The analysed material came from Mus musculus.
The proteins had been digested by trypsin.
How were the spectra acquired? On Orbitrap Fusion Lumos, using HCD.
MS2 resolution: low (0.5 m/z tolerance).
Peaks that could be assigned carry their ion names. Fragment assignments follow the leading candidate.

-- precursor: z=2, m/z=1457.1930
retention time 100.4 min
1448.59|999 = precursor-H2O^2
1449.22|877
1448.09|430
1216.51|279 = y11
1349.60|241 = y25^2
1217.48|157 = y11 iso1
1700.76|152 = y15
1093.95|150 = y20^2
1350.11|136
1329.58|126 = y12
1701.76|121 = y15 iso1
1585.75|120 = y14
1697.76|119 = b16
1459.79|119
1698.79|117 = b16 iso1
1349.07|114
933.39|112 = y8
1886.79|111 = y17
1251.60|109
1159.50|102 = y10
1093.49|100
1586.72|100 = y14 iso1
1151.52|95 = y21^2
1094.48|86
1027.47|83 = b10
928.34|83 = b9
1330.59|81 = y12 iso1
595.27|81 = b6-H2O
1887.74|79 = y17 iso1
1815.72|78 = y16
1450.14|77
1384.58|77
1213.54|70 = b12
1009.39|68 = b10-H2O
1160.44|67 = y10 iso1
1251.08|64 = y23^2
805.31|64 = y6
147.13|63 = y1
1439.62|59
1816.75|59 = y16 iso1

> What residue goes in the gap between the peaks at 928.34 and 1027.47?
gap=99.13; residue=valine (V); residue mass=99.07

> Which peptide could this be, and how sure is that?
ESPVTVDAEVADDKQLGPEGAC[Carbamidomethyl]QQLEK - very strong

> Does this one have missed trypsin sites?
It contains 1, located after K14.

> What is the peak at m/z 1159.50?
The ion observed at m/z 1159.50 is y10. It represents the last 10 residues (PEGACQQLEK), charge 1+.

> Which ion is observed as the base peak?
That's precursor-H2O^2 at m/z 1448.59, in other words the whole peptide after loss of water.

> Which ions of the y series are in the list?
y1, y6, y8, y10, y11, y12, y14, y15, y16, y17, y20, y21, y23 and y25.